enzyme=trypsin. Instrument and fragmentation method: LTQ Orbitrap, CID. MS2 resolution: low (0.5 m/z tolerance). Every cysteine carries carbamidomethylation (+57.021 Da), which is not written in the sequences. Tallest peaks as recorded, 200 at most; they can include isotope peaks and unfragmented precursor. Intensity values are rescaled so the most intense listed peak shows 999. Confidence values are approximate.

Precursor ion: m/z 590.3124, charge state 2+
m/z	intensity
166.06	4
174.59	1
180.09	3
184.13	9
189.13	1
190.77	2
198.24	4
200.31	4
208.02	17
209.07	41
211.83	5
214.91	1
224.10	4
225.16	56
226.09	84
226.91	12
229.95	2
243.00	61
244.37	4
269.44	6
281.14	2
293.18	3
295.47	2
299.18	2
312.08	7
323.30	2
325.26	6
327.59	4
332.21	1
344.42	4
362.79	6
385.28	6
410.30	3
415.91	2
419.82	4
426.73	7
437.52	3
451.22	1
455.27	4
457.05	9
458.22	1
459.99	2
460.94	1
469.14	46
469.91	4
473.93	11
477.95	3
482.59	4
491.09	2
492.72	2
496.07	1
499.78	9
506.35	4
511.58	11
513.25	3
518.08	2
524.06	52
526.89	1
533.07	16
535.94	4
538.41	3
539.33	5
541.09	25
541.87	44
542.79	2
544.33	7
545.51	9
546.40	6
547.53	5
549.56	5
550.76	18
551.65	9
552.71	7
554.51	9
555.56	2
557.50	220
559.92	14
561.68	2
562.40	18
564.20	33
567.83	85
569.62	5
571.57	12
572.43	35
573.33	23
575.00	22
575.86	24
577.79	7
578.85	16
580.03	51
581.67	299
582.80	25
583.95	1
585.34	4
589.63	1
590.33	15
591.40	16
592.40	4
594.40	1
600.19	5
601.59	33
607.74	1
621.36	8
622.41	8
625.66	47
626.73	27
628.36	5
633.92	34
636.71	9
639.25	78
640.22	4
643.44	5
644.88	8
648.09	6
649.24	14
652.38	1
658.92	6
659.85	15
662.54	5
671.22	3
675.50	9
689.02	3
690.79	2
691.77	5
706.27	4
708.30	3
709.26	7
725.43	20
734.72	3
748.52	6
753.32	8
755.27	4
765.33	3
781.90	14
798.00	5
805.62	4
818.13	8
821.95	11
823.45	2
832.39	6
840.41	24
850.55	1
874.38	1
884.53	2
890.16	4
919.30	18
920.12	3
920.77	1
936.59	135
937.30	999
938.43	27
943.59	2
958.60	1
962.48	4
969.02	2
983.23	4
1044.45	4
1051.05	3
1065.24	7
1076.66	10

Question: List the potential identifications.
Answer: NKPSNPSPNPK
Est. probability: 99%

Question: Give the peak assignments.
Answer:
639.25  y6+
840.41  y8+ +SN
937.30  y9+ +P
243.00  b2+ +NK
541.09  b5+ +PSN
725.43  b7+ +PS
936.59  b9+ +PN
225.16  b2-H2O+
226.09  b2-NH3+ or y2-H2O+
640.22  y6+ 13C
938.43  y9+ 13C

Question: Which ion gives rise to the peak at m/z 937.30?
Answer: m/z 937.30 represents y9+, namely the last 9 residues (PSNPSPNPK), charge 1+.

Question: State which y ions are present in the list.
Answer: y6, y8 and y9.

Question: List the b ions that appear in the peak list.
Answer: b2, b5, b7 and b9.

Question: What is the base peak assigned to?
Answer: The peak at m/z 937.30 is y9+: the last 9 residues (PSNPSPNPK), charge 1+.